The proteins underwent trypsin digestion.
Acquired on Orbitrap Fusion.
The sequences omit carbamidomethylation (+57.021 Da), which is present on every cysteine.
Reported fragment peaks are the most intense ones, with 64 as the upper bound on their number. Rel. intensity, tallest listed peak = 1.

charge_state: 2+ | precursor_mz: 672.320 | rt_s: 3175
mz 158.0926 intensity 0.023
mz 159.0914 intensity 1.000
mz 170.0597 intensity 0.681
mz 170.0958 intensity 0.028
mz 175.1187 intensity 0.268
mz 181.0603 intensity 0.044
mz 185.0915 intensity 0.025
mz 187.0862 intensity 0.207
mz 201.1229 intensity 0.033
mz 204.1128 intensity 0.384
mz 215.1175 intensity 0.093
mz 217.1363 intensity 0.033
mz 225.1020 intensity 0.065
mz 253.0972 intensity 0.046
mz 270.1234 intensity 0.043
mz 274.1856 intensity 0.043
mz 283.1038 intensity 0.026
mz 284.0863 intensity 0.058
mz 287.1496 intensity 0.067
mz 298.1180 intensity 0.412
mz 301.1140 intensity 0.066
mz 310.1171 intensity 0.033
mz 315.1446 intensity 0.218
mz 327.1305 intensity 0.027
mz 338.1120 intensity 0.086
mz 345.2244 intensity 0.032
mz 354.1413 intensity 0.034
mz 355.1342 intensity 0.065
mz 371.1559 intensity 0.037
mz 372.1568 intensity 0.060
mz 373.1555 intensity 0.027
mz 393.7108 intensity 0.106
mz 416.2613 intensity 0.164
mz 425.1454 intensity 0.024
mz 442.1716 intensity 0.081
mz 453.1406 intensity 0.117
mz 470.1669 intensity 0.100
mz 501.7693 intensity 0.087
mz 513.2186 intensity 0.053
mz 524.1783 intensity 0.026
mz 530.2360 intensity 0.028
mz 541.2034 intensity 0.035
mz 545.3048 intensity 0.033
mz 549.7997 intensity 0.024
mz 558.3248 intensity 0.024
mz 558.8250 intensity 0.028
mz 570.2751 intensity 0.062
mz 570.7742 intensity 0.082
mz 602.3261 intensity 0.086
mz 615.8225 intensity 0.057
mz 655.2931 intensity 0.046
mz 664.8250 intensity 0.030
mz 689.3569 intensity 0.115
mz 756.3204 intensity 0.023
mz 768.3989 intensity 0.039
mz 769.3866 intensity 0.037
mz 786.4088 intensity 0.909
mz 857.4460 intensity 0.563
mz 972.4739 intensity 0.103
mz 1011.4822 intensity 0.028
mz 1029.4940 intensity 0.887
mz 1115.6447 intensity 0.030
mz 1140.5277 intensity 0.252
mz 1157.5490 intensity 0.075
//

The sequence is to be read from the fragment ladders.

The precursor's neutral mass is 1342.625 Da, given m/z 672.320 and charge 2+.

The y ions, taken from the C-terminus, build up from water plus a proton (19.018):
y1 175.1187: +156.1009 = R
y2 274.1856: +99.0669 = V
y3 345.2244: +71.0388 = A
y4 416.2613: +71.0369 = A
y5 545.3048: +129.0435 = E
y6 602.3261: +57.0213 = G
y7 689.3569: +87.0308 = S
y8 786.4088: +97.0519 = P
y9 857.4460: +71.0372 = A
y10 972.4739: +115.0279 = D
y11 1029.4940: +57.0201 = G
y12 1157.5490: +128.0550 = Q
Last y ion to MH+: 186.08 = W

For the matched peptide, WQGDAPSGEAAVR, the calculated mass is 1342.627 Da.

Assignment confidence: 0.99
Assignments: 159.0914 imm. W, 786.4088 y8, 1029.4940 y11, 857.4460 y9, 298.1180 b2-NH3, 175.1187 y1, 1140.5277 y12-NH3, 315.1446 b2, 416.2613 y4, 689.3569 y7, 393.7108 y8++, 972.4739 y10, 470.1669 b4-NH3, 602.3261 y6, 570.7742 y12-H2O++ 13C, 1157.5490 y12, 287.1496 a2, 301.1140 internal QGD, 570.2751 y12-H2O++, 274.1856 y2, 768.3989 y8-H2O, 371.1559 internal DAPS, 769.3866 y8-NH3, 541.2034 b5-NH3, 545.3048 y5, 345.2244 y3, 1011.4822 y11-H2O, 185.0915 internal PS, 158.0926 y1-NH3